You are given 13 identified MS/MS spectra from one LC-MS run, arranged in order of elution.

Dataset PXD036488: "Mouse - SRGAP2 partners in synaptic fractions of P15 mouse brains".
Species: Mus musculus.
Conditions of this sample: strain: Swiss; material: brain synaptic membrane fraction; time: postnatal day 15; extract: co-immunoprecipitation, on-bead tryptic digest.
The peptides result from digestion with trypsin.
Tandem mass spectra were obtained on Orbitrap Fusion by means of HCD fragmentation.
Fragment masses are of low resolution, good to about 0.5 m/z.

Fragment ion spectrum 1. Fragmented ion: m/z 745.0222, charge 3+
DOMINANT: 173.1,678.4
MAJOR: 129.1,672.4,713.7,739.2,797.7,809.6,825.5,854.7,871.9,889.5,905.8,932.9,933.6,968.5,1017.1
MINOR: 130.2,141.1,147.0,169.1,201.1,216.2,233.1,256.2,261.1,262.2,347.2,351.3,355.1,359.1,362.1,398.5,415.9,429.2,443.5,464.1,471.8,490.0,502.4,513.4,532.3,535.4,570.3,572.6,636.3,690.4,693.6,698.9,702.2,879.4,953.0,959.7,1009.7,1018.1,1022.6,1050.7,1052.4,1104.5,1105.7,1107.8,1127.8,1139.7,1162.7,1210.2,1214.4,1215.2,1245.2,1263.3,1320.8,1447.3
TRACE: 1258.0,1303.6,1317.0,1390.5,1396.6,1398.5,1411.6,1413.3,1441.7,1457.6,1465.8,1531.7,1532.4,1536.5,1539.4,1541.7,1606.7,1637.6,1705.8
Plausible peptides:
1. EAPASQESQFTDRYPEHLK | secure
Mods: none | Protein match: Thyroid transcription factor 1-associated protein 26 (Ccdc59, Q8R2N0) | Residues: 76-94
What each peak is: y1 (147.0) | y7 2+ (471.8) | y13 2+ (825.5) | y14 2+ (889.5) | y15 2+ (932.9) | y16 2+ (968.5) | y17 2+ (1017.1) | y17 3+ (678.4) | y18 2+ (1052.4) | y18 3+ (702.2) | b2 (201.1) | b15 2+ (854.7) | y1-H2O (129.1) | y16-H2O 2+ (959.7) | b4-H2O (351.3) | a2 (173.1) | p-H2O 3+ (739.2)

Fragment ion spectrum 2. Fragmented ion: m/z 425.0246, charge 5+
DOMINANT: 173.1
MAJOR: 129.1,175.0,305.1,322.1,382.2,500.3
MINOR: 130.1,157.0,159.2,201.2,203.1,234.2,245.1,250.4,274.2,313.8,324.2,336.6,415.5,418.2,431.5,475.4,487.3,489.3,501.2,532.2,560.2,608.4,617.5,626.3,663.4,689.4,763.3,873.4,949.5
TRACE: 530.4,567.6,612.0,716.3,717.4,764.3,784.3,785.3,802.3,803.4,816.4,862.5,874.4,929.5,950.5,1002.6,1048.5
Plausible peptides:
1. SLSDEDLKNAVSVHHALASK | secure
Mods: none | Protein match: PH and SEC7 domain-containing protein 3 (Psd3, Q2PFD7) | Residues: 825-844
What each peak is: y2 (234.2) | y3 (305.1) | y4 (418.2) | y5 (489.3) | y5 2+ (245.1) | y6 (626.3) | y6 2+ (313.8) | y7 (763.3) | y7 2+ (382.2) | y8 (862.5) | y9 (949.5) | y9 2+ (475.4) | y10 (1048.5) | y11 2+ (560.2) | y12 2+ (617.5) | b2 (201.2) | b5 (532.2) | b6 2+ (324.2) | b9 (1002.6) | y1-H2O (129.1) | a2 (173.1) | y7 isotope (764.3) | y9 isotope (950.5)

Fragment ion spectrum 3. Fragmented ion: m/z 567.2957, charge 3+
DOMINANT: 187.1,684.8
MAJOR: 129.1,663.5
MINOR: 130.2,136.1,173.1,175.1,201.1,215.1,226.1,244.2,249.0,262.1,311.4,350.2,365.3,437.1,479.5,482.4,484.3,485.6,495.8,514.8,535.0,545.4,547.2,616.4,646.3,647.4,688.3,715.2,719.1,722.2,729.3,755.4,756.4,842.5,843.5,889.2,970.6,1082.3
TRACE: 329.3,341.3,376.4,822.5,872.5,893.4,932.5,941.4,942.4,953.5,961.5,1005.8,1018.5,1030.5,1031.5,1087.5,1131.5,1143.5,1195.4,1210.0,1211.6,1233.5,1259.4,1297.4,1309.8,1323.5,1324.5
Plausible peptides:
1. ISATGGEIEEEPAGVLK | probable
Mods: none | Protein match: Dysferlin (Dysf, Q9ESD7) | Residues: 487-503
What each peak is: y8 (842.5) | y14 2+ (715.2) | b2 (201.1) | b4 2+ (187.1) | b7 (616.4) | b8 (729.3) | b8 2+ (365.3) | y1-H2O (129.1) | y3-H2O (341.3) | y9-H2O (953.5) | b14-H2O (1323.5) | a2 (173.1) | b14-H2O isotope (1324.5)

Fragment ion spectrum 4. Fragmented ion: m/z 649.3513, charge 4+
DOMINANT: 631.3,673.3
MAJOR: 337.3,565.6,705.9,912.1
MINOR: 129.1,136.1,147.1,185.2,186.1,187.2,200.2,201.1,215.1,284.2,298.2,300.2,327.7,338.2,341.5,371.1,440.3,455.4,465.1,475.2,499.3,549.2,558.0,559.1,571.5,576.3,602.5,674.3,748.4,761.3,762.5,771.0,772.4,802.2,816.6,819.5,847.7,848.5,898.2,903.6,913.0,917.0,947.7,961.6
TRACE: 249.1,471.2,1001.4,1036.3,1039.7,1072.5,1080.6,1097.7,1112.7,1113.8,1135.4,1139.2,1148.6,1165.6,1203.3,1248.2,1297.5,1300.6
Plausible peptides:
1. RLSTHSPFRTLNINGQVPTGDGVK | secure
Mods: none | Protein match: Protein 4.1 (Epb41, A2AD32) | Residues: 687-710
What each peak is: y1 (147.1) | y5 (475.2) | y6 (576.3) | y7 (673.3) | y7 2+ (337.3) | y8 (772.4) | b2 2+ (136.1) | b5 2+ (298.2) | b12 2+ (705.9) | b12 3+ (471.2) | b14 2+ (819.5) | b15 3+ (565.6) | b16 2+ (912.1) | b17 2+ (961.6) | b4-H2O (440.3) | b7-H2O (761.3) | a1 or y1-H2O (129.1) | b13 2+ or b7-NH3 (762.5) | y7 isotope (674.3)

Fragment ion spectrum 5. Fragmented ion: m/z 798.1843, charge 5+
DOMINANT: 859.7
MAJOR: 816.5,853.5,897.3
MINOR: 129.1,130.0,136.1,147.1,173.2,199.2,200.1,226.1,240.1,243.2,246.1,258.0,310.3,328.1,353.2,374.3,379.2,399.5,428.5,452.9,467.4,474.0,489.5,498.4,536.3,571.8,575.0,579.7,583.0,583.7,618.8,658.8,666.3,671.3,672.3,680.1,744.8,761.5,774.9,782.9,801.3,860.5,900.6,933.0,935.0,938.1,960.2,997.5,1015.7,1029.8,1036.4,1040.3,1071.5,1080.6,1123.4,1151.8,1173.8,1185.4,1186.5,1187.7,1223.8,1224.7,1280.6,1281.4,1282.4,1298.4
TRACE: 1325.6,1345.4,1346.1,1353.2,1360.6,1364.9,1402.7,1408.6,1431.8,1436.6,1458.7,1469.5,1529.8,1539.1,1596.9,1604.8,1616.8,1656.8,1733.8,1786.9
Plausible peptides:
1. LGAGEEDEVNGNLLETDAEGHSEATKGNLNQQYEKVK | secure
Mods: none | Protein match: Dystonin (Dst, Q91ZU6) | Residues: 3744-3780
What each peak is: y1 (147.1) | y2 (246.1) | y3 (374.3) | y5 (666.3) | y8 (1036.4) | y19 2+ (1080.6) | y21 2+ (1173.8) | y21 3+ (782.9) | y22 3+ (816.5) | y23 3+ (859.7) | y24 2+ (1345.4) | y24 3+ (897.3) | y25 3+ (935.0) | b7 (672.3) | b8 (801.3) | b9 (900.6) | b11 (1071.5) | b11 2+ (536.3) | b12 (1185.4) | b13 (1298.4) | y1-H2O (129.1) | y23-H2O 3+ (853.5) | b10-NH3 (997.5) | b13-H2O (1280.6) | imm. Y (136.1) | b12 isotope (1186.5) | b13-H2O isotope (1281.4)

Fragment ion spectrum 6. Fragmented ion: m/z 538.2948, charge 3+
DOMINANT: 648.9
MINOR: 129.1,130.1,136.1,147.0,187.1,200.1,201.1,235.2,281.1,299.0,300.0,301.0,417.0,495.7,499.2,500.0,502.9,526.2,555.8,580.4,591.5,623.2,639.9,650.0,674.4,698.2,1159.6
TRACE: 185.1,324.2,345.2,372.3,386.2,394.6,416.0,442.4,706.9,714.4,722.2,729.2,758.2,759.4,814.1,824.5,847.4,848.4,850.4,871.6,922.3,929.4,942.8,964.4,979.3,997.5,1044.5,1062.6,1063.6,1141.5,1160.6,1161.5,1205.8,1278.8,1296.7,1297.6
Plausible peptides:
1. HPKTPLPPELADVQA | secure
Mods: none | Protein match: Zinc finger protein 706 (Znf706, Q9D115) | Residues: 62-76
What each peak is: b2 (235.2) | b5 2+ (281.1) | b6 (674.4) | b7 2+ (386.2) | b9 (997.5) | b9 2+ (499.2) | b10 2+ (555.8) | b11 2+ (591.5) | b12 (1296.7) | b12 2+ (648.9) | b13 2+ (698.2) | y2-H2O (200.1) | y2-NH3 (201.1) | b3-H2O (345.2) | b8-H2O (850.4) | b12-H2O 2+ (639.9) | b12 isotope (1297.6)

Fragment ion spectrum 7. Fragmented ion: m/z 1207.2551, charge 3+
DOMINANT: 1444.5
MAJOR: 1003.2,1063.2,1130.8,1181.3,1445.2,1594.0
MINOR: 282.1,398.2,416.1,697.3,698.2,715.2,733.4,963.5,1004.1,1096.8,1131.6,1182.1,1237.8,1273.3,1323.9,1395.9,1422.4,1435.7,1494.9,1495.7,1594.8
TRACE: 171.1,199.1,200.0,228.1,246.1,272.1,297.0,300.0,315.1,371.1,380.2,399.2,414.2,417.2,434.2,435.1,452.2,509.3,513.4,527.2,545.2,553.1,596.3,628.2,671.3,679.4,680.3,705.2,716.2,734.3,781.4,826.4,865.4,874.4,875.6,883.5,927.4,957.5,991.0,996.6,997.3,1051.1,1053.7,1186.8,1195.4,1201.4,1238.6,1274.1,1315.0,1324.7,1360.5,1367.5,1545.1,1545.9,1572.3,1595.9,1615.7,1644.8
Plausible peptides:
1. SGTSTPTTPGSTAITPGTPPSYSSRTPGTPGTPSYPR | secure
Mods: none | Protein match: Microtubule-associated protein 2 (Map2, P20357) | Residues: 1592-1628
What each peak is: y8 (874.4) | y19 2+ (1003.2) | y20 2+ (1053.7) | y22 2+ (1130.8) | y23 2+ (1181.3) | y25 2+ (1273.3) | y26 2+ (1323.9) | y27 2+ (1367.5) | y28 2+ (1395.9) | y29 2+ (1444.5) | y29 3+ (963.5) | y30 2+ (1494.9) | y32 2+ (1594.0) | y32 3+ (1063.2) | y33 3+ (1096.8) | b3 (246.1) | b5 (434.2) | b8 (733.4) | b15 (1360.5) | b18 (1615.7) | b30 2+ (1422.4) | b4-H2O (315.1) | b5-H2O (416.1) | b8-H2O (715.2) | p-H2O 3+ (1201.4) | b5-H2O isotope (417.2) | b8-H2O isotope (716.2) | b8 isotope (734.3) | y8 isotope (875.6)

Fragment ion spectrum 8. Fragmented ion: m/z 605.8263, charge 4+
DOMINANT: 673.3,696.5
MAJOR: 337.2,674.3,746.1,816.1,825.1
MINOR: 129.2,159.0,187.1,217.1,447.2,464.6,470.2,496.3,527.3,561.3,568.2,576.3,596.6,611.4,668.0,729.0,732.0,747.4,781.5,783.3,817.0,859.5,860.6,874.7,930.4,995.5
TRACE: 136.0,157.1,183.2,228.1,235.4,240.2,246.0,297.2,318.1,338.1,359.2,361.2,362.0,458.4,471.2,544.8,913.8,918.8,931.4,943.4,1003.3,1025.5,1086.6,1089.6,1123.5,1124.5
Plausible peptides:
1. RGRPAPLQDETLGVASVPSQWR | secure
Mods: none | Protein match: Cytoplasmic dynein 2 intermediate chain 2 (Dync2i2, Q5U4F6) | Residues: 32-53
What each peak is: y2 (361.2) | y4 (576.3) | y5 (673.3) | y5 2+ (337.2) | y7 (859.5) | y8 (930.4) | y10 (1086.6) | b6 2+ (318.1) | b9 2+ (496.3) | b11 2+ (611.4) | b12 2+ (668.0) | b13 2+ (696.5) | b13 3+ (464.6) | b14 2+ (746.1) | b15 2+ (781.5) | b16 2+ (825.1) | b17 2+ (874.7) | y1-H2O (157.1) | b16-H2O 2+ (816.1) | a1 (129.2) | imm. W (159.0) | y5 isotope (674.3) | y8 isotope (931.4)

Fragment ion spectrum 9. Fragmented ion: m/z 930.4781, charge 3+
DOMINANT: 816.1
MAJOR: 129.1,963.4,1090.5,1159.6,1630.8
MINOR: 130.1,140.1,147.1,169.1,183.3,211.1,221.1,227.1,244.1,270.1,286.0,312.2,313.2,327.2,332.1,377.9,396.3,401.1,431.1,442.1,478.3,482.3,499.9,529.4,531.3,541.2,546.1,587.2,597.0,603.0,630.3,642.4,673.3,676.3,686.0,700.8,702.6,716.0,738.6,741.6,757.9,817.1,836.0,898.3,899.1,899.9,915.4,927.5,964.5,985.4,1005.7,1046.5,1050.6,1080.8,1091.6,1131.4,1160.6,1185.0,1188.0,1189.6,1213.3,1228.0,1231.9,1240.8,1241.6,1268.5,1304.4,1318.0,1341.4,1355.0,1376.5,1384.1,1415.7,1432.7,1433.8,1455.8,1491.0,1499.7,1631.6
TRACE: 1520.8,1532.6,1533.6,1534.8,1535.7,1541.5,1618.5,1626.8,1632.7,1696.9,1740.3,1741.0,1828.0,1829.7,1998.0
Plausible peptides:
1. TSVKDVADFPVPTQDVTTADDKQALK | secure
Mods: none | Protein match: RalBP1-associated Eps domain-containing protein 2 (Reps2, Q80XA6) | Residues: 391-416
What each peak is: y1 (147.1) | y5 (587.2) | y6 (702.6) | y10 (1090.5) | y11 (1189.6) | y13 (1432.7) | y13 3+ (478.3) | y14 (1533.6) | y15 (1630.8) | y15 2+ (816.1) | y20 2+ (1080.8) | y22 2+ (1188.0) | b5 (531.3) | b6 (630.3) | b9 (963.4) | b9 2+ (482.3) | b11 (1159.6) | y1-H2O (129.1) | y4-NH3 (442.1) | y13-NH3 (1415.7) | b3-H2O (270.1) | a7 (673.3) | b9 isotope (964.5) | y10 isotope (1091.6) | b11 isotope (1160.6) | y13 isotope (1433.8)

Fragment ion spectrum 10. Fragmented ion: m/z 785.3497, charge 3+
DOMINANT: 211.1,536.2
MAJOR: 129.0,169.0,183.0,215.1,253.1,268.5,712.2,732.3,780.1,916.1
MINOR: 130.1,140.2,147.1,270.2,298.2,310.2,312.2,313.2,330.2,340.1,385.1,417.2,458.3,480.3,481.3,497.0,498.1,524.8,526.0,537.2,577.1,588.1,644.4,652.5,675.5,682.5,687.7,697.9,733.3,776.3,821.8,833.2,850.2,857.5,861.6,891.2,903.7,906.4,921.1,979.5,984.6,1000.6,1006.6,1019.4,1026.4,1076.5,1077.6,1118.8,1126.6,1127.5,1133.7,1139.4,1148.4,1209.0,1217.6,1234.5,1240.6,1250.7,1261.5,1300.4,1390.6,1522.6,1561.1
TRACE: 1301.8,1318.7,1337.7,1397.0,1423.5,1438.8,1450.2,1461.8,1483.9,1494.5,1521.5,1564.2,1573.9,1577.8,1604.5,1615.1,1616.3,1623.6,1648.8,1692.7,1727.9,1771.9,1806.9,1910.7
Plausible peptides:
1. LEPASESSDTDEEMTPVPVSPH | secure
Mods: none | Protein match: Translation machinery-associated protein 16 (Tma16, Q9CR02) | Residues: 200-221
What each peak is: y2 (253.1) | y5 (536.2) | y5 2+ (268.5) | y7 (732.3) | y8 (833.2) | y8 2+ (417.2) | y12 (1337.7) | y13 (1438.8) | y16 (1727.9) | b5 (498.1) | b12 (1261.5) | b13 (1390.6) | b14 (1521.5) | b15-H2O (1604.5) | a2 (215.1) | a3 (312.2) | y3 or b3 (340.1) | y5 isotope (537.2) | y7 isotope (733.3)

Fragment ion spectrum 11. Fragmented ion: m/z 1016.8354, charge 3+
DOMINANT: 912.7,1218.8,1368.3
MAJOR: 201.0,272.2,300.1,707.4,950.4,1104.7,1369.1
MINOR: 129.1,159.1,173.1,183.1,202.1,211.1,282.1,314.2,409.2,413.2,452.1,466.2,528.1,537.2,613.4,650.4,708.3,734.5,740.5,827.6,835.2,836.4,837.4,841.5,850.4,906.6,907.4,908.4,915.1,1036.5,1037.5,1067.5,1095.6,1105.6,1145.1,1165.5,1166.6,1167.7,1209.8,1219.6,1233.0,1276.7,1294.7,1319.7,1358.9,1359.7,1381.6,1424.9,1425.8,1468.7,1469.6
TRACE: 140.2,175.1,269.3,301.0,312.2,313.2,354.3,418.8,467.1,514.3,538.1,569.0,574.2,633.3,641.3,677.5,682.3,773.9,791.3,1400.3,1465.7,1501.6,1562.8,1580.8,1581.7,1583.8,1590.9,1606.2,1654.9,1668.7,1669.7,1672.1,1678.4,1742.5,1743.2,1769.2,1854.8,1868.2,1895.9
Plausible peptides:
1. SLLPSDPMPSKNISLSSEEEAEGLAGHPR | secure
Mods: none | Protein match: Rab-like protein 6 (Rabl6, Q5U3K5) | Residues: 467-495
What each peak is: y1 (175.1) | y2 (272.2) | y3 (409.2) | y4 (466.2) | y5 (537.2) | y5 2+ (269.3) | y6 (650.4) | y7 (707.4) | y7 2+ (354.3) | y8 (836.4) | y8 2+ (418.8) | y9 (907.4) | y10 (1036.5) | y11 (1165.5) | y12 (1294.7) | y13 (1381.6) | y14 (1468.7) | y15 (1581.7) | y15 3+ (528.1) | y16 (1668.7) | y18 (1895.9) | y21 2+ (1104.7) | y23 2+ (1218.8) | y25 2+ (1319.7) | y26 2+ (1368.3) | y26 3+ (912.7) | y27 2+ (1424.9) | y27 3+ (950.4) | b2 (201.0) | b3 (314.2) | b6 (613.4) | b8 (841.5) | b14 2+ (734.5) | b15 (1580.8) | y6-NH3 (633.3) | y21-H2O 2+ (1095.6) | y23-H2O 2+ (1209.8) | b2-H2O (183.1) | a2 (173.1) | y4 isotope (467.1) | y5 isotope (538.1) | y7 isotope (708.3) | y8 isotope (837.4) | y9 isotope (908.4) | y10 isotope (1037.5) | y11 isotope (1166.6) | y14 isotope (1469.6) | y16 isotope (1669.7)

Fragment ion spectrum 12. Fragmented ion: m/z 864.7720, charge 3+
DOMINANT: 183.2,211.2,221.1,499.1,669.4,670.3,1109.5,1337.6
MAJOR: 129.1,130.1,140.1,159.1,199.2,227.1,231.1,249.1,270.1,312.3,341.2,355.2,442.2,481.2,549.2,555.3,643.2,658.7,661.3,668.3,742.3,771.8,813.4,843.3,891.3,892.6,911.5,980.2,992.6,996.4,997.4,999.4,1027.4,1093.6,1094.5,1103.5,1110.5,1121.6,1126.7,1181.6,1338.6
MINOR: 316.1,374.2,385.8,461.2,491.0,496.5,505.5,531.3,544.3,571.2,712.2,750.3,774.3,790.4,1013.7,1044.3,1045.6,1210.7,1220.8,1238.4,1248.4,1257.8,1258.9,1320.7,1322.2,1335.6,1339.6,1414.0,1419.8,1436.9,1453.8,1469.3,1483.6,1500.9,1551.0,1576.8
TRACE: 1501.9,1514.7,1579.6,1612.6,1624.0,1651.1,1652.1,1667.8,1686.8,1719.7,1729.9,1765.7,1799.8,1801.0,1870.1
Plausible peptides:
1. THLRDM[Oxidation]IILPEMVGSM[Oxidation]VGVYNGK | probable
Mods: oxidation on M6 and oxidation on M16 | Protein match: Small ribosomal subunit protein uS19 (Rps15, P62843) | Residues: 78-100
What each peak is: y4 (481.2) | y10 (1027.4) | y11 (1126.7) | y12 (1257.8) | y14 (1483.6) | y14 2+ (742.3) | y20 2+ (1121.6) | b5 2+ (312.3) | b6 2+ (385.8) | b8 (996.4) | b8 2+ (499.1) | b9 (1109.5) | b11 (1335.6) | b11 2+ (668.3) | y1-H2O (129.1) | y15-NH3 (1579.6) | b2-H2O (221.1) | b13-H2O 2+ (774.3) | a2 (211.2) | b7 2+ or y8 2+ (442.2) | b9 isotope (1110.5) | y12 isotope (1258.9)

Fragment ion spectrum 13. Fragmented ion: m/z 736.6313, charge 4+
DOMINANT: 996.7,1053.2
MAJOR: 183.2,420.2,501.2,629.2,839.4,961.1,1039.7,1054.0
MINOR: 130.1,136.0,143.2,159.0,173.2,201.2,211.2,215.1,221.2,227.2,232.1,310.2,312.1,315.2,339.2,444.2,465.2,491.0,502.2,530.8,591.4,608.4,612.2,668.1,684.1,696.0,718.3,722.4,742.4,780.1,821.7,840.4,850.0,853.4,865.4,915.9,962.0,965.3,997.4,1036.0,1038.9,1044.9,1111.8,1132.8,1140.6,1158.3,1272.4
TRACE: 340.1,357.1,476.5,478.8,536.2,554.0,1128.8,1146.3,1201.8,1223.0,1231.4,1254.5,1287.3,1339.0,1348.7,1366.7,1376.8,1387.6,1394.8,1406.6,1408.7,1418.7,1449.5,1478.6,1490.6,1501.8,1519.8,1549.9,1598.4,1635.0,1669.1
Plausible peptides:
1. LRSFSMQDLTLIRDEDALPLQGPDGR | secure
Mods: none | Protein match: Receptor expression-enhancing protein 2 (Reep2, Q8VCD6) | Residues: 148-173
What each peak is: y2 (232.1) | y4 (444.2) | y5 (501.2) | y6 (629.2) | y6 2+ (315.2) | y7 (742.4) | y8 (839.4) | y8 2+ (420.2) | y20 2+ (1111.8) | b2 2+ (136.0) | b3 (357.1) | b5 (591.4) | b6 (722.4) | b16 2+ (961.1) | b17 2+ (996.7) | b18 2+ (1053.2) | b20 2+ (1158.3) | y2-NH3 (215.1) | y6-NH3 (612.2) | b3-H2O (339.2) | y5 isotope (502.2) | y8 isotope (840.4)